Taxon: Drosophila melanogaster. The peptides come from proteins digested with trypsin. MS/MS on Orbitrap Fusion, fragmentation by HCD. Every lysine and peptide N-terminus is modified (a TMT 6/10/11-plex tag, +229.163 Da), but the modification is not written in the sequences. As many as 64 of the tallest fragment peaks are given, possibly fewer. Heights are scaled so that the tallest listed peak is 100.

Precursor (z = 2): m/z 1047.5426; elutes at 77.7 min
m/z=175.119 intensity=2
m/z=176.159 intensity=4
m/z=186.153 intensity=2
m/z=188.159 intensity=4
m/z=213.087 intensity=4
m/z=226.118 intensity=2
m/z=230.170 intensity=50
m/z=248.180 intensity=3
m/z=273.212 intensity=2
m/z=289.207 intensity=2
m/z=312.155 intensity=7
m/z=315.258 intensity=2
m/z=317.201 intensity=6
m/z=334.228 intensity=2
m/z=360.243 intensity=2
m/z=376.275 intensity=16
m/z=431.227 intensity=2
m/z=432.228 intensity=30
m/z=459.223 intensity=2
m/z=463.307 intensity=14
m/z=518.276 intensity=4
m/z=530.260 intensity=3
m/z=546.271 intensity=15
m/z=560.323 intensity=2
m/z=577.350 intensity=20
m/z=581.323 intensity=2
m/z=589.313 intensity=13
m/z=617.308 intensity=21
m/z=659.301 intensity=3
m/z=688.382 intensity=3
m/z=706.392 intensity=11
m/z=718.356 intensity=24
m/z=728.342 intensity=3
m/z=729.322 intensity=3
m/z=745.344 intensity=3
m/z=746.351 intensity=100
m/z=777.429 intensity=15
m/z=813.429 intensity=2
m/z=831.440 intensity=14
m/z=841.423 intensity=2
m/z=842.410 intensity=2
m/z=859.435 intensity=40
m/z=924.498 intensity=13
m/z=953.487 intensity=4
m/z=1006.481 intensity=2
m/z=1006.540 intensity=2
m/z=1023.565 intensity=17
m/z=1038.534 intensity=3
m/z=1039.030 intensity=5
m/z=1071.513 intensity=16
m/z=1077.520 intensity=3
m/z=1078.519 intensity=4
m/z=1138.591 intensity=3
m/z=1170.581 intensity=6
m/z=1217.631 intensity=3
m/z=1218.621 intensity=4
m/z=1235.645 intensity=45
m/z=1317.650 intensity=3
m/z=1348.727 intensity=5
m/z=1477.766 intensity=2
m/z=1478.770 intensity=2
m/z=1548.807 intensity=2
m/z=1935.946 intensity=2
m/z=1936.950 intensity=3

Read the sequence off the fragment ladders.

Precursor m/z 1047.5426, charge 2+, neutral mass 2093.071 Da.

Series: y; read from: C-terminus; start: water plus a proton (19.018):
y1 376.275: +357.257 = K(+229.16)
y2 463.307: +87.032 = S
y3 577.350: +114.043 = N
y4 706.392: +129.042 = E
y5 777.429: +71.037 = A
y6 924.498: +147.069 = F
y7 1023.565: +99.067 = V
y8 1138.591: +115.026 = D
y9 1235.645: +97.054 = P
y10 1348.727: +113.082 = L/I
y11 1477.766: +129.039 = E
y12 1548.807: +71.041 = A
Subtracting the last y ion from MH+: 545.27 = an unassigned stretch

Take a proton (1.007) as the start and read the b series from the N-terminus:
b1 317.201: +316.194 = S with the terminal +229.16
b2 432.228: +115.027 = D
b3 546.271: +114.043 = N
b4 617.308: +71.037 = A
b5 746.351: +129.043 = E
b6 859.435: +113.084 = L/I
b8 1071.513: +212.078 = a gap, perhaps D + P
b9 1170.581: +99.068 = V
b10 1317.650: +147.069 = F

The sequence assigned to this spectrum is SDNAEIPDVFAENSK, and its computed mass is 2093.068 Da. Note that the steps do not separate L from I.

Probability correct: 0.99
Fragment matches:
* 376.275 = y1
* 463.307 = y2
* 577.350 = y3
* 706.392 = y4
* 777.429 = y5
* 924.498 = y6
* 1023.565 = y7
* 1138.591 = y8
* 1235.645 = y9
* 1348.727 = y10
* 1477.766 = y11
* 1548.807 = y12
* 317.201 = b1
* 432.228 = b2
* 546.271 = b3
* 617.308 = b4
* 746.351 = b5
* 859.435 = b6
* 1071.513 = b8
* 1170.581 = b9
* 1317.650 = b10
* 560.323 = y3-NH3
* 688.382 = y4-H2O
* 1006.540 = y7-NH3
* 1217.631 = y9-H2O
* 1218.621 = y9-NH3
* 728.342 = b5-H2O
* 729.322 = b5-NH3
* 841.423 = b6-H2O
* 842.410 = b6-NH3
* 289.207 = a1
* 518.276 = a3
* 589.313 = a4
* 718.356 = a5
* 831.440 = a6
* 1038.534 = p-H2O++
* 1039.030 = p-NH3++
* 213.087 = int(PD)
* 312.155 = int(PDV)
* 459.223 = int(PDVF)
* 530.260 = int(PDVFA)
* 659.301 = int(PDVFAE)
* 230.170 = whole tag
* 1478.770 = y11 isotope